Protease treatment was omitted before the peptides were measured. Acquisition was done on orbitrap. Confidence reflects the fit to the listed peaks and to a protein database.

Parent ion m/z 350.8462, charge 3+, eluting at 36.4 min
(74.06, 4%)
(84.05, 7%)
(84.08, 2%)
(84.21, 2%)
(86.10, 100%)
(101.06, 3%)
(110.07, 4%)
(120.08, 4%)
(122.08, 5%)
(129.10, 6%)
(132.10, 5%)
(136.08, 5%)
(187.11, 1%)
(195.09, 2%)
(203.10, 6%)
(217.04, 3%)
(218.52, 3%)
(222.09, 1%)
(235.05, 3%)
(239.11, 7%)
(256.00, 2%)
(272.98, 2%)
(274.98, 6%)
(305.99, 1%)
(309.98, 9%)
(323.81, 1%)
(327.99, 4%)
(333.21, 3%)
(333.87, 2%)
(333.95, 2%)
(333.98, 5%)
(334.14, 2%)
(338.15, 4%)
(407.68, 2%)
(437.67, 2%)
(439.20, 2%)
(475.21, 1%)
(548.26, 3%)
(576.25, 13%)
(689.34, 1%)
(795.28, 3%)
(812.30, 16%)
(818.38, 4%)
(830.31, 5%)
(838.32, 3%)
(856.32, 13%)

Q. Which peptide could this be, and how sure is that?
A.
  THAEHIETI (99%)

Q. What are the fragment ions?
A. a1 74.06 | imm E-18 84.05 | imm L/I 86.10 | imm H 110.07 | y1 132.10 | b2 239.11 | internal HAE 338.15 | b4 439.20 | internal HAEH 475.21 | a5 548.26 | b5 576.25 | b6 689.34 | b7 818.38

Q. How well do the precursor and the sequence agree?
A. Theoretical m/z = 350.8453, thus error = +2.5 ppm.

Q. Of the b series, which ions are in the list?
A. b2, b4, b5, b6 and b7.

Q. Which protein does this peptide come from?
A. DNA topoisomerase 3-alpha (TOP3A, Q13472), residues 537 to 545.

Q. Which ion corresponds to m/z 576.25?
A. The peak at m/z 576.25 is assigned to b5, which represents the first 5 residues (THAEH), charge 1+.